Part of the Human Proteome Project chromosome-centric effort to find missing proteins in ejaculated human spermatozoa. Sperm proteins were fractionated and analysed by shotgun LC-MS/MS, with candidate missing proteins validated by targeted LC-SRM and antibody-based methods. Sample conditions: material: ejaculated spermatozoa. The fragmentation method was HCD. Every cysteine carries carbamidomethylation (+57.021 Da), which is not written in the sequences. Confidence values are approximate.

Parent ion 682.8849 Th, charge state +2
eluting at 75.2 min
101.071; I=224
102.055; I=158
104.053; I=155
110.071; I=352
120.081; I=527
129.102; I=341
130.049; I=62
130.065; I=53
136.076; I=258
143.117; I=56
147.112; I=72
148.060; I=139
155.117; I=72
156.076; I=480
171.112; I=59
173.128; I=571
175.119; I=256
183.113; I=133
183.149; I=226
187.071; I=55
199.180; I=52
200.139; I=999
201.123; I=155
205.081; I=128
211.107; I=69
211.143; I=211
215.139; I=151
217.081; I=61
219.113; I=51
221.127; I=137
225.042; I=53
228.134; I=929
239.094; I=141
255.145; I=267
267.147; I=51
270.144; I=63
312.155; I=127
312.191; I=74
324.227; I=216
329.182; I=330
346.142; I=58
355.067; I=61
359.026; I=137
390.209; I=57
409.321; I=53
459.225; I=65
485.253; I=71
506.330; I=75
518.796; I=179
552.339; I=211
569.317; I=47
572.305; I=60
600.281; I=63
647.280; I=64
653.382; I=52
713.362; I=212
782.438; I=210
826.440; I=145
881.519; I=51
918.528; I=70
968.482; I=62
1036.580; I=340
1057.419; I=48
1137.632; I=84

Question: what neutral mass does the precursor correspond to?
Applying (m/z − 1.00728) × 2 yields 1363.755 Da.

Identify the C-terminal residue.
That is histidine (H).

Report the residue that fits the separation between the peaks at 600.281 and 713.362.
A gap of 113.081 fits leucine or isoleucine (L/I), residue mass 113.084.

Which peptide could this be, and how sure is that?
NITPLLLDMVVH
Confidence: confident

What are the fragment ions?
imm M at 104.053, imm H at 110.071, y1 at 156.076, int. PL-CO at 183.149, a2 at 200.139, b2-NH3 at 211.107, int. PL at 211.143, int. IT at 215.139, b2 at 228.134, y2 at 255.145, b3-NH3 at 312.155, int. ITP at 312.191, int. PLL at 324.227, b3 at 329.182, int. DMV at 346.142, int. LDMV at 459.225, y4 at 485.253, y9^2 at 518.796, int. PLLLD at 552.339, y10^2 at 569.317, y5 at 600.281, y6 at 713.362, y7 at 826.440, y9 at 1036.580, y10 at 1137.632

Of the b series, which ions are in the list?
b2 and b3.

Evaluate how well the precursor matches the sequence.
Using the theoretical m/z of 682.8840, one obtains an error of +1.4 ppm.

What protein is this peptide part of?
Histone H2A-Bbd type 1 (H2AB1, P0C5Y9), residues 82 to 93; it is shared, with other genes numbering 1.